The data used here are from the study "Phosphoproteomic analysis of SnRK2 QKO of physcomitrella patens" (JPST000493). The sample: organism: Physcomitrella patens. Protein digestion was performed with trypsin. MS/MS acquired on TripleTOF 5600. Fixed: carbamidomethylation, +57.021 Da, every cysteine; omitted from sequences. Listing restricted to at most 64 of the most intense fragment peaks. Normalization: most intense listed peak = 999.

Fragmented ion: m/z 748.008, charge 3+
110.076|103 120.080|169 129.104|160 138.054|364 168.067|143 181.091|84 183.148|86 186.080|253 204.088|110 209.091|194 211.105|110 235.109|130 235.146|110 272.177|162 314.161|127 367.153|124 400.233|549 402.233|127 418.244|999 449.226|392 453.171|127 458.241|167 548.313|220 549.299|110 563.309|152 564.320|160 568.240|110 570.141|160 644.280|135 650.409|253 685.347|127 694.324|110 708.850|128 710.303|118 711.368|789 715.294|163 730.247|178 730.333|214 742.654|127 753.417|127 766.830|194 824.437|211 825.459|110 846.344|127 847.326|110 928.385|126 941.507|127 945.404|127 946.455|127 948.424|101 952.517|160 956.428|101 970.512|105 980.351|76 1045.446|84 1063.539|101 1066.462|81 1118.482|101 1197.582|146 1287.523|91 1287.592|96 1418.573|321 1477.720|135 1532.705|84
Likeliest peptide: GTGPDSAEMVTDEGAIYVTSNK (strong, 90%)
Chemical formula: C93H148N24O38S; Calculated monoisotopic mass: 2241.0107 Da; Explained intensity: 23%; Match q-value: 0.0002; Stretches of unproven order: G1-E8, T11-E13, G14-A15, V18-K22
Annotation:
548.313: y5
711.368: y6
824.437: y7
952.517: y9
715.294: b8
846.344: b9
945.404: b10
1418.573: b15
129.104: y1-H2O
1063.539: y10-H2O
956.428: y18-H2O++
568.240: b7-H2O